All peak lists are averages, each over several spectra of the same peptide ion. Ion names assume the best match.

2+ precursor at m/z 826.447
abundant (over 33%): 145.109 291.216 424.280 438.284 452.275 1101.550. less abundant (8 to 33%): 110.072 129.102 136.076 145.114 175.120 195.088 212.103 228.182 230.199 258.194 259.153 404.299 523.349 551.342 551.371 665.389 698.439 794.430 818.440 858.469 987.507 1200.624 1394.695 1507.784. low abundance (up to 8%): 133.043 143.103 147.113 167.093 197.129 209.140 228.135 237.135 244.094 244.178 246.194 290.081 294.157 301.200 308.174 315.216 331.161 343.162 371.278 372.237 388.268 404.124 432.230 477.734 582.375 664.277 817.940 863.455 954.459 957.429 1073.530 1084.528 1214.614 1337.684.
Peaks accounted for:
291.216,y(1)
438.284,y(2)
551.371,y(3)
698.439,y(4)
858.469,y(5)
987.507,y(6)
1200.624,y(8)
1337.684,y(9)
1394.695,y(10)
258.194,b(1)
315.216,b(2)
452.275,b(3)
551.342,b(4)
665.389,b(5)
794.430,b(6)
954.459,b(7)
477.734,b(7)²⁺
1214.614,b(9)
230.199,a(1)
424.280,a(3)
523.349,a(4)
817.940,p-NH3²⁺
167.093,int GH-CO
195.088,int GH
209.140,int HV-CO
237.135,int HV
244.094,int NE
290.081,int EC[+57.0215]
294.157,int GHV
343.162,int VNE
404.124,int NEC[+57.0215]
110.072,immonium H
133.043,immonium C(cam)
145.109,intact tag
818.440,p-NH3²⁺ 13C
Likeliest peptide: [+144.1021]-LGHVNEC[+57.0215]FLFK[+144.1021] - secure, 99%
PTMs: an iTRAQ 4-plex tag on the N-terminus, carbamidomethylation on C7 and an iTRAQ 4-plex tag on K11 | Molecular formula: C71[13C]6H118N18[15N]2O18S | Theoretical neutral mass: 1650.8796 Da | Bond coverage: 10 of 10 | Order not fixed by the main ion series: none

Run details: Species: Plasmodium falciparum. For these spectra the fragmentation method was HCD.